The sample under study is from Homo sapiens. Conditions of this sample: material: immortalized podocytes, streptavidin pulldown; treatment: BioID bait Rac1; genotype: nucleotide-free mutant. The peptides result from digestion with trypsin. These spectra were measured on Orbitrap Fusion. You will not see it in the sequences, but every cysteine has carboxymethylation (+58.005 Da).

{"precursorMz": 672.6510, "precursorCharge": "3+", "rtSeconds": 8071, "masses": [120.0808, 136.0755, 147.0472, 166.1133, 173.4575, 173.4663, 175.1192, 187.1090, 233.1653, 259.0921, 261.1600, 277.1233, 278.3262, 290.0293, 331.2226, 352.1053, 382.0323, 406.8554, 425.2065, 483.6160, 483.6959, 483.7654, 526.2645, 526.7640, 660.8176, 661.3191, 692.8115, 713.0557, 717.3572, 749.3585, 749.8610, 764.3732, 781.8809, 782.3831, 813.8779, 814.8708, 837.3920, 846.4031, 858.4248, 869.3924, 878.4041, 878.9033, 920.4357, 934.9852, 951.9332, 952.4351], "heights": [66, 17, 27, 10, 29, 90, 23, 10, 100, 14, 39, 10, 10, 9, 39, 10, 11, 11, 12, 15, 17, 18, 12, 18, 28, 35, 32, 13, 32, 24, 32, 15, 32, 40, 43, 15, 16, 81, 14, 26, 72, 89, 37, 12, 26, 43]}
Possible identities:
- LFEELAM(+15.99)DVYDEVDRR: 0.99
PTMs: oxidation on M7; Formula: C87H134N22O31S; Calculated mass: 2014.9306 Da; Bond coverage: 9 of 15; Neutral mass: 2014.931 Da
What each peak is:
Imm-F: 120.0808
Imm-Y: 136.0755
y2++: 166.1133
y1+: 175.1192
a2+: 233.1653
int(EE): 259.0921
b2+: 261.1600
y2+: 331.2226
y8++: 526.2645
y11-CH4SO++: 660.8176
y11-CH4SO++ iso1: 661.3191
y11++: 692.8115
y12-CH4SO++: 717.3572
y12++: 749.3585
y12++ iso1: 749.8610
y13-CH4SO++: 781.8809
y13-CH4SO++ iso1: 782.3831
y13++: 813.8779
y14-CH4SO++: 846.4031
y14-H2O++: 869.3924
y14++: 878.4041
y14++ iso1: 878.9033
y15++: 951.9332
y7+: 952.4351